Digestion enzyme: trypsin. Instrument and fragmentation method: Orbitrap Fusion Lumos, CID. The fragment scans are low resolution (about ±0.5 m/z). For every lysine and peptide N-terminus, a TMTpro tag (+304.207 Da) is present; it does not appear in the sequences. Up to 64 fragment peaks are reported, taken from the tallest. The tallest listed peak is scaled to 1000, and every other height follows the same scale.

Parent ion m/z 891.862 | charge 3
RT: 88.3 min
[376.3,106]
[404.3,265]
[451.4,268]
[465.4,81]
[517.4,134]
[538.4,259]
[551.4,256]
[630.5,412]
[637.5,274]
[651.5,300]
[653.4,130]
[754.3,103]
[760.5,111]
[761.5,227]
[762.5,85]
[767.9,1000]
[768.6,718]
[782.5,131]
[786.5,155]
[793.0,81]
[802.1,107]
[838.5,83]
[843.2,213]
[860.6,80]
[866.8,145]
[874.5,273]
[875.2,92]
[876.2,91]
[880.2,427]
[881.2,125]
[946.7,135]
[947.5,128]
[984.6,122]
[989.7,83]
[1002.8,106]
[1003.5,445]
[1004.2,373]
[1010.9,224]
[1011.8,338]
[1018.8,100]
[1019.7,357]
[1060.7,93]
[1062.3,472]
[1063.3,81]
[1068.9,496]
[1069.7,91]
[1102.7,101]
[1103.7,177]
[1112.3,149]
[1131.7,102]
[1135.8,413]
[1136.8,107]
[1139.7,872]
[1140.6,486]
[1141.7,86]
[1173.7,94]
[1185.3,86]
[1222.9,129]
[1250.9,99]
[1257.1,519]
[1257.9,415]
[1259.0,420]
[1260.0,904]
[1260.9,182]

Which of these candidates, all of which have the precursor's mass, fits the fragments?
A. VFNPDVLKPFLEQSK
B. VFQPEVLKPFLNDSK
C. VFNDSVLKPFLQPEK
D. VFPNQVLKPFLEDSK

The answer is D. How many b and y ions match? 12 for A, 12 for B, 7 for C and 19 for D.

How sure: 0.99
Identified fragments:
451.4	y1
538.4	y2
653.4	y3
782.5	y4
1139.7	y7
786.5	y8^2
843.2	y9^2
1062.3	y13^2
1135.8	y14^2
404.3	b1
551.4	b2
989.7	b6
1102.7	b7
767.9	b8^2
946.7	b11^2
1068.9	b13^2
1112.3	b14^2
376.3	a1
1140.6	y7 13C